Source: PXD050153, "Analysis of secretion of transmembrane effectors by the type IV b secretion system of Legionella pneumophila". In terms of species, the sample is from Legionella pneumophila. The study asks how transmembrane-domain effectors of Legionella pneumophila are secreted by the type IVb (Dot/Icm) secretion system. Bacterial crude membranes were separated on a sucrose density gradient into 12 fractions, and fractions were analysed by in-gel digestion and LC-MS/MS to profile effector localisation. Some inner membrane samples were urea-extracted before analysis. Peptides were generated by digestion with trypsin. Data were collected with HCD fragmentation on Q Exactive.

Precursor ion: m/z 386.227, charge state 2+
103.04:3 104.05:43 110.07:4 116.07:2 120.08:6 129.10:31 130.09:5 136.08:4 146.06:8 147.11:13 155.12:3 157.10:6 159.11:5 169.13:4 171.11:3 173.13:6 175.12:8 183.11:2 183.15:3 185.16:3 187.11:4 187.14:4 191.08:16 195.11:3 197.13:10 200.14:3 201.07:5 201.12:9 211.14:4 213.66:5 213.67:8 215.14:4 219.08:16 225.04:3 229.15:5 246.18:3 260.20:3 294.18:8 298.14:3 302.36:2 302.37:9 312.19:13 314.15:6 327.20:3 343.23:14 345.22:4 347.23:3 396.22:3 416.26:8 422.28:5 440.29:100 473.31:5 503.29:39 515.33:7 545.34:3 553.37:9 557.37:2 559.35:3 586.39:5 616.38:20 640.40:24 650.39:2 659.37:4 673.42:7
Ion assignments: 147.11: y1 +K; 246.18: y2 +V; 343.23: y3 +P; 440.29: y4 +P; 553.37: y5 +I; 640.40: y6 +S; 219.08: b2 +MS; 129.10: y1-H2O; 130.09: y1-NH3; 229.15: y2-NH3; 422.28: y4-H2O; 312.19: y6-NH3 2+; 201.07: b2-H2O; 314.15: b3-H2O; 191.08: a2; 169.13: PV-CO internal; 173.13: SI-CO internal; 183.11: SI-H2O internal; 183.15: IP-CO internal; 195.11: PP internal; 197.13: PV internal; 201.12: SI internal; 211.14: IP internal; 294.18: PPV internal; 104.05: M immonium
Interpretation: MSIPPVK
Confidence in the match: confident
Competing matches: none
Molecular formula: C35H62N8O9S
Calculated mass: 770.4360 Da
Intensity explained: 62%
Bonds covered: 6 of 6
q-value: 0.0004
Observed mass: 770.439 Da
Order not fixed by the main ion series: none